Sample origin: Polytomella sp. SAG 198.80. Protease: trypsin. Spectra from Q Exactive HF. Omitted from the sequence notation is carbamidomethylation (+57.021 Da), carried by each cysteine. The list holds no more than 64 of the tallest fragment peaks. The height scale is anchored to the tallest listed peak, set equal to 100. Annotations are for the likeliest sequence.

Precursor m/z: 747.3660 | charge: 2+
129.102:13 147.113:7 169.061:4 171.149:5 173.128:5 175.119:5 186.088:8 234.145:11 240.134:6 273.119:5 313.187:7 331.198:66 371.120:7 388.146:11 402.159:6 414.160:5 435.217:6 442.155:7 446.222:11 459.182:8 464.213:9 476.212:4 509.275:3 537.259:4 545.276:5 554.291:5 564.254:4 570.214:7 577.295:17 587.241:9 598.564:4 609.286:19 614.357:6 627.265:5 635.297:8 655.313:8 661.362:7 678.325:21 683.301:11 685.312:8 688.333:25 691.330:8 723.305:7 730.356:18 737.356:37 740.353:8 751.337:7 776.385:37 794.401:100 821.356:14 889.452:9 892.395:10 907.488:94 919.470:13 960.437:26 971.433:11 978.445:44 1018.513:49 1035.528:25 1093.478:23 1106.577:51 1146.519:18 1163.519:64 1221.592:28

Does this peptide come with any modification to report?
No, there is none to report.

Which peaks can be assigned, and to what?
mz,ion
129.102,y1-H2O
147.113,y1
169.061,b2-NH3
186.088,b2
234.145,y2
273.119,b3
313.187,y3-H2O
331.198,y3
371.120,b4-NH3
388.146,b4
402.159,internal SDAQ
442.155,b5-NH3
446.222,y4
459.182,b5
464.213,internal GKYD
509.275,y9-H2O^2
545.276,y10-NH3^2
570.214,b6-NH3
587.241,b6
609.286,y5
683.301,b7-NH3
776.385,y7-H2O
794.401,y7
907.488,y8
1018.513,y9-NH3
1035.528,y9
1106.577,y10
1146.519,b11-NH3
1163.519,b11
1221.592,y11

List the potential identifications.
ANSDAQLGKYDPSK (firm, 99%)

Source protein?
Fructose-bisphosphate aldolase (PPAR00522_LOCUS4779, A0A7S0USX9, Polytomella parva), residues 191 to 204.